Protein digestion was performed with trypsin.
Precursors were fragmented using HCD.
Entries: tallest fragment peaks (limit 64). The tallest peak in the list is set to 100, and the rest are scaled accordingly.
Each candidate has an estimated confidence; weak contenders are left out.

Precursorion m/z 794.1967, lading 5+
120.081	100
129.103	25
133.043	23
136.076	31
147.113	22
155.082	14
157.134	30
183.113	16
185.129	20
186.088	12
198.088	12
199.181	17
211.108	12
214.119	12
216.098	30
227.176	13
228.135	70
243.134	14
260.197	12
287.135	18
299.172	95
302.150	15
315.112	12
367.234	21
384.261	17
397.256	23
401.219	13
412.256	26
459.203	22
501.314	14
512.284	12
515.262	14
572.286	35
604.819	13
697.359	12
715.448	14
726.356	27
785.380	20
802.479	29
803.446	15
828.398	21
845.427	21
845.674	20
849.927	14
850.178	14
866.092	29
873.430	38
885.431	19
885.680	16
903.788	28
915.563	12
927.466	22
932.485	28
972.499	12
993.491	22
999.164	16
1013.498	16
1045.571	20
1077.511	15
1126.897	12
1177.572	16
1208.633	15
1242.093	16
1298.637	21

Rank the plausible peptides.
LNAIC(cam)PGFVNTAILESIEKEENMGQYIEYKDHIK
Conf.: confident, 99%

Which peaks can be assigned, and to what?
120.081 immonium F
129.103 y1-H2O
133.043 immonium C(cam)
136.076 immonium Y
147.113 y1
155.082 int. PG
157.134 int. AI-CO
185.129 int. AI
186.088 int. NA
198.088 int. NT-H2O
199.181 int. IL-CO
211.108 b2-NH3
214.119 int. VN
216.098 int. NT
227.176 int. IL
228.135 b2
243.134 int. LE
260.197 y2
287.135 int. NTA
299.172 b3
302.150 int. PGF
315.112 int. C(cam)PG
384.261 a4
397.256 y3
401.219 int. PGFV
412.256 b4
459.203 int. NAIC(cam)
512.284 y4
515.262 int. PGFVN
572.286 b5
604.819 y9++
697.359 y11++
726.356 b7
785.380 y19+++
803.446 y6
828.398 y20+++
866.092 y21+++
873.430 b8
903.788 y22+++
927.466 y23+++
932.485 y7
972.499 b9
999.164 y25+++
1045.571 y8
1077.511 y17++
1177.572 y19++
1208.633 y9
1242.093 y20++
1298.637 y21++

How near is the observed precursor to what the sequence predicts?
Computed m/z 794.1981, giving -1.8 ppm error.

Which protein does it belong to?
15-hydroxyprostaglandin dehydrogenase [NAD(+)] (HPGD, P15428), residues 178 to 211.

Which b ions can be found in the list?
b2, b3, b4, b5, b7, b8 and b9.

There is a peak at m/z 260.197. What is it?
Peak m/z 260.197 -> y2: the last 2 residues (IK), charge 1+.